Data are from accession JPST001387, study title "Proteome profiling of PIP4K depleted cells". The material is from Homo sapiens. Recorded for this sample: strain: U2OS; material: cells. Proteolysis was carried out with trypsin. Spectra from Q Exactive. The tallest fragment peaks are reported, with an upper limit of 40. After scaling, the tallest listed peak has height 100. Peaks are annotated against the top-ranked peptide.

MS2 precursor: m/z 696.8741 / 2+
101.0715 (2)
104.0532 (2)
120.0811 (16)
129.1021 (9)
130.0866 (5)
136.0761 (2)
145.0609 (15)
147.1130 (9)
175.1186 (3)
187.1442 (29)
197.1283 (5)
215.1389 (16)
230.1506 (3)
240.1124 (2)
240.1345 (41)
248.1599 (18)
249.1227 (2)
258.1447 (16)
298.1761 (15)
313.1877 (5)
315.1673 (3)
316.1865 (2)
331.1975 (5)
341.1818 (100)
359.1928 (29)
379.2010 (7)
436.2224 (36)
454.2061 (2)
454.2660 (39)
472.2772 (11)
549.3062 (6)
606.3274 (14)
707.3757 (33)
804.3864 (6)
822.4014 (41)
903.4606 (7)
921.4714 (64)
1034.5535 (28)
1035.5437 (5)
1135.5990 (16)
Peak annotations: 341.18: b3-H2O, 921.47: y9, 240.13: b2-H2O, 822.40: y8, 454.27: b4-H2O, 436.22: y4, 707.38: y7, 359.19: b3, 187.14: int(LT-CO), 1034.55: y10, 248.16: y2, 258.14: b2, 215.14: int(LT), 1135.60: y11, 145.06: b1, 606.33: y6, 472.28: b4, 147.11: y1, 129.10: y1-H2O, 903.46: y9-H2O, 379.20: y3, 549.31: y5, 804.39: y8-H2O, 130.09: y1-NH3, 197.13: int(LT-H2O), 331.20: a3, 230.15: a2, 104.05: M immonium
Leading candidate: (carb)-TLTIVDTGIGMTK (45%); (carb)-TLTLVDTGIGMTK (45%)
Neutral mass: 1391.734 Da